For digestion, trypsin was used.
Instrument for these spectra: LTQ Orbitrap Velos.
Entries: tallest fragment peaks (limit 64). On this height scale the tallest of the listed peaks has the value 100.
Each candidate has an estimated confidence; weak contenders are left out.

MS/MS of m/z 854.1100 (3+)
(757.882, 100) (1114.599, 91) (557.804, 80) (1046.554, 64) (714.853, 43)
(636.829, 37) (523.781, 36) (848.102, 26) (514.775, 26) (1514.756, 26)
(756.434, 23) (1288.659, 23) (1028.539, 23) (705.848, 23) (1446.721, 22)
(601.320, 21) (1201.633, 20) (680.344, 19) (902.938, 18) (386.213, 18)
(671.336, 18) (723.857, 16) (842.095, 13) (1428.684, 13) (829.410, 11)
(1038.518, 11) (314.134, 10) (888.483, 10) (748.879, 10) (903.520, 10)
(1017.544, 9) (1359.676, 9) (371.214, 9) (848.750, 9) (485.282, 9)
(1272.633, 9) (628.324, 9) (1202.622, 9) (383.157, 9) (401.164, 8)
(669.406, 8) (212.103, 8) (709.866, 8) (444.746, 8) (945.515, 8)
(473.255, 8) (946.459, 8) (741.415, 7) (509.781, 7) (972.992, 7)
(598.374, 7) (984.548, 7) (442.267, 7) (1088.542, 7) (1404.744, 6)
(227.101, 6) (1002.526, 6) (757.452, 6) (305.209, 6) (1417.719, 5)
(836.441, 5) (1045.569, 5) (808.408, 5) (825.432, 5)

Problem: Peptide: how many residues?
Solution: 22 residues in total.

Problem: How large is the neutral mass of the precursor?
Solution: 2559.308 Da; that is (m/z − 1.00728) times 3.

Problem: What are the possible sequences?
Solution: (+304.21)-HGELFGTPESSPNFSALVGGPR, confident, 99%

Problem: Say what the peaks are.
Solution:
386.21,y4
485.28,y5
598.37,y6
669.41,y7
756.43,y8
1017.54,y10
1114.60,y11
557.80,y11²⁺
1201.63,y12
601.32,y12²⁺
1288.66,y13
1417.72,y14
1514.76,y15
757.88,y15²⁺
808.41,y16²⁺
442.27,b1
628.32,b3
741.42,b4
371.21,b4²⁺
888.48,b5
444.75,b5²⁺
945.52,b6
473.26,b6²⁺
1046.55,b7
523.78,b7²⁺
1272.63,b9
636.83,b9²⁺
1359.68,b10
680.34,b10²⁺
1446.72,b11
723.86,b11²⁺
829.41,b13²⁺
902.94,b14²⁺
946.46,b15²⁺
1038.52,b17²⁺
748.88,y15-H2O²⁺
1028.54,b7-H2O
514.78,b7-H2O²⁺
671.34,b10-H2O²⁺
1428.68,b11-H2O
714.85,b11-H2O²⁺
848.10,p-H2O³⁺
212.10,int PN
227.10,int PE
314.13,int PES
401.16,int PESS

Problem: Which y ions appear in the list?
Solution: y4, y5, y6, y7, y8, y10, y11, y12, y13, y14, y15 and y16.

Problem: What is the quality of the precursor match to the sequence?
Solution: Theoretical m/z = 854.1081, thus error = +2.2 ppm.

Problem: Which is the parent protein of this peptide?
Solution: Uncharacterized protein (PHATRDRAFT_47134, B7G2L2), residues 384 to 405.